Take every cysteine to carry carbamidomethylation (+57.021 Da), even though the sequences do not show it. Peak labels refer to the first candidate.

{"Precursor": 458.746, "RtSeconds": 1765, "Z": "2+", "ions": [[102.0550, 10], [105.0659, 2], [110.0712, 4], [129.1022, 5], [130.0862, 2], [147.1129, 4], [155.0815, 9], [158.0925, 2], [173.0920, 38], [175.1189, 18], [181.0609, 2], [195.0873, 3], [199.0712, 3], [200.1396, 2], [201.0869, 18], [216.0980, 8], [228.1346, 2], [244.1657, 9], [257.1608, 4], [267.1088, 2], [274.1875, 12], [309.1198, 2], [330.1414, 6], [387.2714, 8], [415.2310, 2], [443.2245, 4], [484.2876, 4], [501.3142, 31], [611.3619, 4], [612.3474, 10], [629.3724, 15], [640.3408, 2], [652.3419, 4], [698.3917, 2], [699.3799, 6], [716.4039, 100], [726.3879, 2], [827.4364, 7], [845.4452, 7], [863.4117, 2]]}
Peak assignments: {"y6": 716.4039, "a2": 173.0920, "y4": 501.3142, "y1": 175.1189, "b2": 201.0869, "y5": 629.3724, "y2": 274.1875, "y5-17": 612.3474, "Imm-E": 102.0550, "y3": 387.2714, "internal-SQ": 216.0980, "y7-18": 827.4364, "y7": 845.4452, "y6-17": 699.3799, "internal-SQN": 330.1414, "y4-17": 484.2876, "internal-SQNI": 443.2245, "y2-17": 257.1608, "y6-18": 698.3917, "internal-NI": 228.1346, "y1-17": 158.0925, "internal-NI-28": 200.1396}
Peptide: AESQNIVR
Assignment confidence: 99%
Modifications: none
Chemical formula: C37H65N13O14
Calculated mass: 915.4774 Da
Cleavages seen: 7 of 7
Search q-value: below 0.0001
Measured neutral mass: 915.477 Da

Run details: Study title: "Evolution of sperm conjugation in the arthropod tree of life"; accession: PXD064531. Proteolysis was carried out with trypsin. What were the spectra measured on? Orbitrap Fusion Lumos.